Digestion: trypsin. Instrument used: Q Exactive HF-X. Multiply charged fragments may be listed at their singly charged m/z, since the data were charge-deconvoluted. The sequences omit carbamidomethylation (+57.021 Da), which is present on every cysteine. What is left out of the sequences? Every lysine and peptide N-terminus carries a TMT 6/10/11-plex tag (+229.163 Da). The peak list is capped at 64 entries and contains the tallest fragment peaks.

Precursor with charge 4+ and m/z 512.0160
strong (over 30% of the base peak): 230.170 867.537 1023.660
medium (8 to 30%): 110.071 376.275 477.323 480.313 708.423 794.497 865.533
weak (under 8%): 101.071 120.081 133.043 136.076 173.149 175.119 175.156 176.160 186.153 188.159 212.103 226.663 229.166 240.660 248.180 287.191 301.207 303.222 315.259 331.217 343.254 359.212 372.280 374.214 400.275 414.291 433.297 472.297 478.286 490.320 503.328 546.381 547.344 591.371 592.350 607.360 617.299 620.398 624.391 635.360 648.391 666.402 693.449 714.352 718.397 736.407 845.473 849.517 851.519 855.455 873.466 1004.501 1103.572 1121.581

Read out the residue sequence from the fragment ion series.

The 4+ precursor at m/z 512.0160 corresponds to a neutral mass of 2044.035 Da.

y ladder from the C-terminus, baseline water + proton = 19.018:
y1 376.275: +357.257 = K(+229.16)
y2 477.323: +101.048 = T
y3 592.350: +115.027 = D
Step from the last y ion to MH+: 1452.69 = a gap of unknown composition

Here is the b series, read from the N-terminus and starting from a proton (1.007):
b1 359.212: +358.205 = E with the terminal +229.16
b2 472.297: +113.085 = L/I
b3 635.360: +163.063 = Y
b4 736.407: +101.047 = T
b5 873.466: +137.059 = H
b7 1121.581: +248.115 = tentatively F + T, order unknown

Joining the ladders at b 1121.581 and y 592.350: 332.12 = a gap of unknown composition

From these steps alone: ELYTH<gap 248.115><gap 332.12>DTK. L stands for leucine or isoleucine, which have the same mass.

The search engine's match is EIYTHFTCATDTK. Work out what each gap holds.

248.115 = FT (calculated 248.116)
332.12 = C[+57.0215]AT (calculated 332.115)
The whole peptide comes to 2044.034 Da, against 2044.035 measured.

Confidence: 0.99
Identified fragments: y1 at 376.275, y2 at 477.323, y3 at 592.350, b1 at 359.212, b2 at 472.297, b3 at 635.360, b4 at 736.407, b5 at 873.466, b7 at 1121.581, b4-H2O at 718.397, b5-H2O at 855.455, b7-H2O at 1103.572, a1 at 331.217, a3 at 607.360, a5 at 845.473, imm H at 110.071, imm F at 120.081, imm C(cam) at 133.043, imm Y at 136.076, whole tag at 230.170